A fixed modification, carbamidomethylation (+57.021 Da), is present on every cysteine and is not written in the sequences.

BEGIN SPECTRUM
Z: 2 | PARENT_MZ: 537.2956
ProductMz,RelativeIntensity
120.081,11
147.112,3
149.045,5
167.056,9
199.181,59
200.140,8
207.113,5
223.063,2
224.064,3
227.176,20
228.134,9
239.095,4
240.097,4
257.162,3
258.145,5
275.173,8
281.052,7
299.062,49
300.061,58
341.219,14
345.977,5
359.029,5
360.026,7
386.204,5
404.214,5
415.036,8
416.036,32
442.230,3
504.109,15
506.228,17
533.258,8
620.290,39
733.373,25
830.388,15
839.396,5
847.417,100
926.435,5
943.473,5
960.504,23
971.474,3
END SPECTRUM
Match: LLNLSEEQK
How sure: 99%
Theoretical neutral mass: 1072.5764 Da
Intensity explained: 57%
Bonds covered: 8 of 8
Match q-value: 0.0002
Source protein: WD repeat-containing protein 46 (LOC113504504, A0A7E5WQK5)
Location: 548-556
Protein's organism: Trichoplusia ni
Neutral mass: 1072.577 Da
Order taken from the database: none
Peaks accounted for: 847.417: y7, 199.181: a2, 620.290: y5, 733.373: y6, 960.504: y8, 227.176: b2, 830.388: y7-NH3, 341.219: b3, 228.134: internal LN, 275.173: y2, 200.140: internal LN-CO, 533.258: y4, 386.204: y3-H2O, 258.145: y2-NH3, 943.473: y8-NH3, 404.214: y3, 257.162: y2-H2O, 147.112: y1

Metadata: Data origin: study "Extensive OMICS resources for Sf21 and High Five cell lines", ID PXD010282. The study's record names Spodoptera frugiperda and Trichoplusia ni. Recorded for this sample: strain: High Five; material: cells; extract: tryptic peptides, high pH reversed-phase prefractionated; method: MaxQuant Andromeda peak list, HCD FTMS. Cleaved with trypsin. These are deconvoluted peaks, so an ion of higher charge, the precursor included, can appear at its 1+ m/z.